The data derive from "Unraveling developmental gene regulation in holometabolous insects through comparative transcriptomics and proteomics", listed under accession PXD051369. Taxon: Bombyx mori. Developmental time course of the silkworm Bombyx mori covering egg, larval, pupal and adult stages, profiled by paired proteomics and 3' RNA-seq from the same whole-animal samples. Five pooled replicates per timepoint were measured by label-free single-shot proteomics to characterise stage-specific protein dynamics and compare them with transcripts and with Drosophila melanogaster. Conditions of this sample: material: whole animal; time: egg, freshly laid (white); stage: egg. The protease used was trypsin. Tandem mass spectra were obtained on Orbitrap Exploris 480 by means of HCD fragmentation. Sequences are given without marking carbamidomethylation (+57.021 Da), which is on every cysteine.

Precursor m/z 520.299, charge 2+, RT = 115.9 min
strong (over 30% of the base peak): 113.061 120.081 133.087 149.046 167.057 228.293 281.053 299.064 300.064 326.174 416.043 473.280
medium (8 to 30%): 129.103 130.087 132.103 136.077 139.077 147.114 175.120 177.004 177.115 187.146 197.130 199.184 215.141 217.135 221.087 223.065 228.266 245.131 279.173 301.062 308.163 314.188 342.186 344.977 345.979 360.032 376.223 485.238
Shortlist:
1. (pyro)-QITLQPPFL [very strong, 99%]
Modified residues: cyclisation to pyroglutamate on the N-terminus
Theoretical neutral mass: 1038.5750 Da
Share of listed intensity explained: 28%
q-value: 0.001
Organism: Bombyx mori
Labelled peaks: y(1) at 132.103, y(2) at 279.173, y(3) at 376.223, y(4) at 473.280, b(3) at 326.174, b(3)-H2O at 308.163, a(2) at 197.130, internal PPF at 342.186, imm(F) at 120.081